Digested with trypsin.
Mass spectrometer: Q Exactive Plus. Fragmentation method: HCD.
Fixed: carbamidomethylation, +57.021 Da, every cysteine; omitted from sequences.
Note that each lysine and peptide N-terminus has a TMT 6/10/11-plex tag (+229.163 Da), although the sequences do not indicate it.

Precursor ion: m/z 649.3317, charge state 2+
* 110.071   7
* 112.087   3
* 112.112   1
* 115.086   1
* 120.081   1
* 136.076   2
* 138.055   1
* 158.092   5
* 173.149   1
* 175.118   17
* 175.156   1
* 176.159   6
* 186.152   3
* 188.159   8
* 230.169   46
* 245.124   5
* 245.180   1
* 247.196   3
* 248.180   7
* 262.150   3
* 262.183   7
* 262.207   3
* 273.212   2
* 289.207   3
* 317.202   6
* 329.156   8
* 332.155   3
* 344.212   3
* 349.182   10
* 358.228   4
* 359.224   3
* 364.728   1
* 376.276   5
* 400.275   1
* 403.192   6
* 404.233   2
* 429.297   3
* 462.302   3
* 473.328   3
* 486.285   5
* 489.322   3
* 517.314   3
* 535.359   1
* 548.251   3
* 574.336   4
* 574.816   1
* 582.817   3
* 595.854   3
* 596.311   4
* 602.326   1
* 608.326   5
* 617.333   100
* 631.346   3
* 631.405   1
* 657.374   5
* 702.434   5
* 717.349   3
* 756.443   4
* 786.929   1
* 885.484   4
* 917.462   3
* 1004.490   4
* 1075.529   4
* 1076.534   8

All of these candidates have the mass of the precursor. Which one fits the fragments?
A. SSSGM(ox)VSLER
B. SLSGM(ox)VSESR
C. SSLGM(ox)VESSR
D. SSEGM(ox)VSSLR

C; SSLGM(ox)VESSR. Ion matches (b and y): 3 for A, 5 for B, 7 for C and 3 for D.

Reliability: firm, 99%
Fragment assignments:
- 112.087: Imm-R-NH3
- 158.092: y(1)-NH3
- 175.118: y(1)
- 230.169: intact tag
- 245.124: y(2)-NH3
- 262.150: y(2)
- 289.207: a(1)
- 317.202: b(1)
- 332.155: y(3)-NH3
- 349.182: y(3)
- 404.233: b(2)
- 489.322: a(3)
- 517.314: b(3)
- 574.336: b(4)
- 617.333: prec-CH4SO²⁺
- 657.374: b(5)-CH4SO
- 717.349: y(7)-CH4SO
- 756.443: b(6)-CH4SO
- 885.484: b(7)-CH4SO
- 917.462: y(9)-CH4SO